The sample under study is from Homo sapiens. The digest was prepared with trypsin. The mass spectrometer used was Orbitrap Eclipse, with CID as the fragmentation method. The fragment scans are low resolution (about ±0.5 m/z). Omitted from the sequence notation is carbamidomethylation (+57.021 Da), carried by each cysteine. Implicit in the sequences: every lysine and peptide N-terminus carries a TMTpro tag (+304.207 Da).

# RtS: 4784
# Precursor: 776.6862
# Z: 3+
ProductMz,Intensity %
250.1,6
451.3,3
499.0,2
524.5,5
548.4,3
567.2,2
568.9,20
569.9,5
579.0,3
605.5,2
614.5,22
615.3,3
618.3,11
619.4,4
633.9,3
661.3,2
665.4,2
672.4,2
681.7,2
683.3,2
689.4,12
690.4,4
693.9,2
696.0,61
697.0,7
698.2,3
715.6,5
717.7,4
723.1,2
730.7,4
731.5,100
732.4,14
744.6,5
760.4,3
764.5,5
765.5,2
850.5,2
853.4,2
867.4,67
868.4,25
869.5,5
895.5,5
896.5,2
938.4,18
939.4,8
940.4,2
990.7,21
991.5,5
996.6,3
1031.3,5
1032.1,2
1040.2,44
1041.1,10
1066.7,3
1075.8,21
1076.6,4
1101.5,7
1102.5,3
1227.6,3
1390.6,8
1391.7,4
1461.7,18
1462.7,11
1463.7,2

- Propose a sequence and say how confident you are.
  SSWVMTCAYAPSGNYVAC
Probability correct: 99%

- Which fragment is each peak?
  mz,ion
250.1,y2
683.3,y6
867.4,y8
938.4,y9
1101.5,y10
665.4,b3
764.5,b4
895.5,b5
996.6,b6
1227.6,b8
614.5,b8(2+)
1390.6,b9
696.0,b9(2+)
1461.7,b10
731.5,b10(2+)
990.7,b15(2+)
1040.2,b16(2+)
1075.8,b17(2+)
451.3,a2
765.5,b4+i
868.4,y8+i
896.5,b5+i
939.4,y9+i
1102.5,y10+i
1391.7,b9+i
1462.7,b10+i

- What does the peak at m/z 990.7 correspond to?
  The identity of the m/z 990.7 peak is b15(2+): the first 15 residues (SSWVMTCAYAPSGNY), charge 2+.

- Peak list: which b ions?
  b3, b4, b5, b6, b8, b9, b10, b15, b16 and b17.

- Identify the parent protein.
  Guanine nucleotide-binding protein subunit beta-4 (GNB4, Q9HAV0), residues 97 to 114; number of other genes with the same peptide: 1.